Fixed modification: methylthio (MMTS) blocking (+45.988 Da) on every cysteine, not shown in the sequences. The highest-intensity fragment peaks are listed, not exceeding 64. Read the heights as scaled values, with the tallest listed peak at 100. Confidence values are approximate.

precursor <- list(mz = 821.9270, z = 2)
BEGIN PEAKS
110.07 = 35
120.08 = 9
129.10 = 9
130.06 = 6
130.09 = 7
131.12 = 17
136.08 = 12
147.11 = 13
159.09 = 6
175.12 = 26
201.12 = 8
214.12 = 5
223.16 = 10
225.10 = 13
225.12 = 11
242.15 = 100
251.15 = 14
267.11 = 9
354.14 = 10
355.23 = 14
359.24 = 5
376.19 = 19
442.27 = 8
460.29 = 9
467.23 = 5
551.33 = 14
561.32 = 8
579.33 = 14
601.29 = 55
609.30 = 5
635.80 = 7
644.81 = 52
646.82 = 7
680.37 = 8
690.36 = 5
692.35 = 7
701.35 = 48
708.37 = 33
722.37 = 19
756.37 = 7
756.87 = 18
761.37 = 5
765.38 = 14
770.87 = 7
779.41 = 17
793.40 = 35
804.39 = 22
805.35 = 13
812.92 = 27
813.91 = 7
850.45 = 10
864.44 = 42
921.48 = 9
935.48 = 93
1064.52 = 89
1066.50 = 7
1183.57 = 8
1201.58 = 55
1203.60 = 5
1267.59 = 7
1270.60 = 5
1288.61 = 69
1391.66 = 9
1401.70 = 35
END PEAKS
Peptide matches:
1) LQISHEAAACITALR | confident, 99%
Mods: only the fixed ones
Mass error: +3.9 ppm
Share of listed intensity explained: 84%
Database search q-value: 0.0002
Protein: ATP-dependent RNA helicase A (Dhx9, A0A8I6ABZ7)
Residues: 1093-1107
Organism: Rattus norvegicus
Observed mass: 1641.839 Da
Labelled peaks:
* 175.12 = y1
* 359.24 = y3
* 460.29 = y4
* 722.37 = y6
* 793.40 = y7
* 864.44 = y8
* 935.48 = y9
* 1064.52 = y10
* 1201.58 = y11
* 601.29 = y11 2+
* 1288.61 = y12
* 644.81 = y12 2+
* 1401.70 = y13
* 701.35 = y13 2+
* 765.38 = y14 2+
* 242.15 = b2
* 355.23 = b3
* 442.27 = b4
* 579.33 = b5
* 708.37 = b6
* 779.41 = b7
* 850.45 = b8
* 921.48 = b9
* 1183.57 = b11
* 1270.60 = y12-H2O
* 635.80 = y12-H2O 2+
* 692.35 = y13-H2O 2+
* 756.37 = y14-H2O 2+
* 756.87 = y14-NH3 2+
* 225.12 = b2-NH3
* 561.32 = b5-H2O
* 690.36 = b6-H2O
* 1267.59 = b12-NH3
* 551.33 = a5
* 680.37 = a6
* 812.92 = p-H2O 2+
* 201.12 = internal IS
* 214.12 = internal AAA
* 225.10 = internal SH
* 267.11 = internal HE
* 354.14 = internal SHE
* 467.23 = internal ISHE
* 110.07 = Imm-H

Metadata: The sample analysed here came from Rattus norvegicus. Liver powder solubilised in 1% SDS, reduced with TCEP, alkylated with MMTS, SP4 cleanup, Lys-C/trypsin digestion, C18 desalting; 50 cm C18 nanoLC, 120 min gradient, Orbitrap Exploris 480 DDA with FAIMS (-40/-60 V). Experimental condition: strain: BXH6 recombinant inbred; material: liver; genotype: wild type. Digestion enzyme: trypsin. Instrument used: Orbitrap Exploris 480. Fragmentation used: HCD.